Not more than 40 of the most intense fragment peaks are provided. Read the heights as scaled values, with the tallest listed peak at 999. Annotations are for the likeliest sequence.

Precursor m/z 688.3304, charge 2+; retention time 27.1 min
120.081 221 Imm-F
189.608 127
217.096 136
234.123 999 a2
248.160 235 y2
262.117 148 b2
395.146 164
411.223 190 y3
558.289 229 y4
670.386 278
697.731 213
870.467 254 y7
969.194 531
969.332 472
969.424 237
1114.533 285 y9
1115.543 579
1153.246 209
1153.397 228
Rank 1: NFEDAQIFYTK
Reliability: high
Modified residues: none | Theoretical neutral mass: 1374.6456 Da | Mass error: +0.5 ppm | Backbone bonds with an ion: 5 of 10 | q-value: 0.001 | Protein: Small glutamine-rich tetratricopeptide repeat-containing protein (SS50377_18306, V6LE80) | Protein positions: 80-90 | Precursor neutral mass: 1374.646 Da

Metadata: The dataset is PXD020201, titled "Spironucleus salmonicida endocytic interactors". The sample originates from Spironucleus salmonicida. The study looks at the endocytic system of Giardia lamblia and related metamonads, including clathrin heavy chain (CHC) and light chain across lineages. For Spironucleus salmonicida, HA-tagged CHC interactors were identified by native (non-cross-linked) co-immunoprecipitation, with co-IPs from non-transgenic wild-type parasites as controls. Conditions of this sample: extract: native anti-HA co-immunoprecipitation eluate. Digest: trypsin. Note that the instrument was Orbitrap Fusion Lumos.